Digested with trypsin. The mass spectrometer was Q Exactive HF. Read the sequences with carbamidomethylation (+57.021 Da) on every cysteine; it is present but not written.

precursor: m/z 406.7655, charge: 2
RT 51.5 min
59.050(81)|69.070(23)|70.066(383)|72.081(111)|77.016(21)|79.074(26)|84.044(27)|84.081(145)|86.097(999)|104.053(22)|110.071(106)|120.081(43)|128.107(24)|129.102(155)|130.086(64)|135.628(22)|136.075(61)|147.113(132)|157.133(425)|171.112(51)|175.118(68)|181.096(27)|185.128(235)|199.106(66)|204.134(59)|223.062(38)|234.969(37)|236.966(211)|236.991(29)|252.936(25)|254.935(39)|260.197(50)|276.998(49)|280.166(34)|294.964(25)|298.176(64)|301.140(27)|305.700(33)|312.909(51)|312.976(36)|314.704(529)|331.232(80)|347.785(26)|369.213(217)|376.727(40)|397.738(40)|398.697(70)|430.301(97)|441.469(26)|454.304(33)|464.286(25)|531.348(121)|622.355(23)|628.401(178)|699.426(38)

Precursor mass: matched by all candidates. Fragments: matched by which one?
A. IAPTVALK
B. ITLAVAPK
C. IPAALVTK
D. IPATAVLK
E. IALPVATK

Selected: A, IAPTVALK. b and y ions matched: 8 for A, 1 for B, 2 for C, 4 for D and 4 for E.

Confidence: very high, 99%
Fragment assignments: 86.097 immonium L/I, 314.704 y6++, 157.133 a2+, 70.066 immonium P, 185.128 b2+, 369.213 APTV internal, 628.401 y6+, 129.102 y1-H2O+, 84.081 immonium K-NH3, 147.113 y1+, 531.348 y5+, 72.081 immonium V, 430.301 y4+, 331.232 y3+, 199.106 PT internal, 298.176 PTV internal, 130.086 y1-NH3+, 171.112 VA internal, 260.197 y2+, 280.166 PTV-H2O internal, 305.700 y6-H2O++, 181.096 PT-H2O internal, 464.286 b5-H2O+